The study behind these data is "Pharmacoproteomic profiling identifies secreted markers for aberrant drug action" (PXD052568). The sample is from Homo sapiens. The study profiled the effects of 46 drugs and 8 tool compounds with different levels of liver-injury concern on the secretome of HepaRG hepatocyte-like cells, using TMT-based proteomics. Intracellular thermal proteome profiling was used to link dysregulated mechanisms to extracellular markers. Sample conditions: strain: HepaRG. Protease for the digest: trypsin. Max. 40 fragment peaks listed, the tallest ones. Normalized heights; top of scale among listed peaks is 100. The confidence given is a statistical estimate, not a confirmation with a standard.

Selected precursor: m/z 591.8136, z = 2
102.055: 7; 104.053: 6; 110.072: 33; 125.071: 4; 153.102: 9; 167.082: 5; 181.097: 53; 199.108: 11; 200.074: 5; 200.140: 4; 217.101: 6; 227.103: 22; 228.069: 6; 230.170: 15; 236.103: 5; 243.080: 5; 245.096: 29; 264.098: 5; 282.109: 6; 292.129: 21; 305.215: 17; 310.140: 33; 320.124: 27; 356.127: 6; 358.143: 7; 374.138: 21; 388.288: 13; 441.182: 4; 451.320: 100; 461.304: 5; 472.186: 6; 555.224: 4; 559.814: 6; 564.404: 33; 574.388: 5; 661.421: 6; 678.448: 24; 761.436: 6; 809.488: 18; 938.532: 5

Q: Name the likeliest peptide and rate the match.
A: M(+15.99)PEMNIK(+304.21)
Conf.: 90%
Other possibilities: MP(+15.99)EMNIK(+304.21), 5%
Positional isomers that this scan does not fully resolve.

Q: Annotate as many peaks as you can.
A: y1 451.320 | y2 564.404 | y3 678.448 | y4 809.488 | y5 938.532 | b2 245.096 | b3 374.138 | y3-NH3 661.421 | b2-CH4SO 181.097 | b3-CH4SO 310.140 | b3-H2O 356.127 | b4-CH4SO 441.182 | b5-CH4SO 555.224 | a2 217.101 | p-CH4SO^2+ 559.814 | int. PE-CO 199.108 | int. PE 227.103 | int. PEM 358.143 | int. PEMN 472.186 | immonium E 102.055 | immonium M 104.053 | tag ion 305.215

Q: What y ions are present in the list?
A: y1, y2, y3, y4 and y5.

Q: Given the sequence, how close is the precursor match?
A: We calculate m/z 591.8127, so the error is +1.5 ppm.